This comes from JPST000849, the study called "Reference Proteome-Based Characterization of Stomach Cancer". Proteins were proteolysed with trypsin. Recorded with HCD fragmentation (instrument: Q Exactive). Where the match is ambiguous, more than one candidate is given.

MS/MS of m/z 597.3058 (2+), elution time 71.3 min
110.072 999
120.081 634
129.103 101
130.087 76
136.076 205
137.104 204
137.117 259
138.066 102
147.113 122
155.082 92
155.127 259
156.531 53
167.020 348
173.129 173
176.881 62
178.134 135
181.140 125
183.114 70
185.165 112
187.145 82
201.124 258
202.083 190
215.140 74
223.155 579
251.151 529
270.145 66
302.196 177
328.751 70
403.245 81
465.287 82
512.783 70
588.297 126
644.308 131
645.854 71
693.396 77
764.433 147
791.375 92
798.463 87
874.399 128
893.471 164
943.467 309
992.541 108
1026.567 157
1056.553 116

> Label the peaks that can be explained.
155.127  y1 +K[+8.0142]
302.196  y2 +F
403.245  y3 +T
943.467  y7
1056.553  y8 +L
251.151  b2 +HL
644.308  b5 +TEY
791.375  b6 +F
137.117  y1-18
223.155  a2
187.145  internal LT-28
215.140  internal LT
110.072  imm(H)
120.081  imm(F)
136.076  imm(Y)

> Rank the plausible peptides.
HLTEYFTFK[+8.0142]
Est. probability: 99%

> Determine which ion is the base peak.
Ion imm(H) is the peak at m/z 110.072: the immonium ion of histidine.

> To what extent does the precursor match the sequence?
From the calculated m/z, 597.3077, an error of -3.1 ppm follows.

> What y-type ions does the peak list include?
y1, y2, y3, y7 and y8.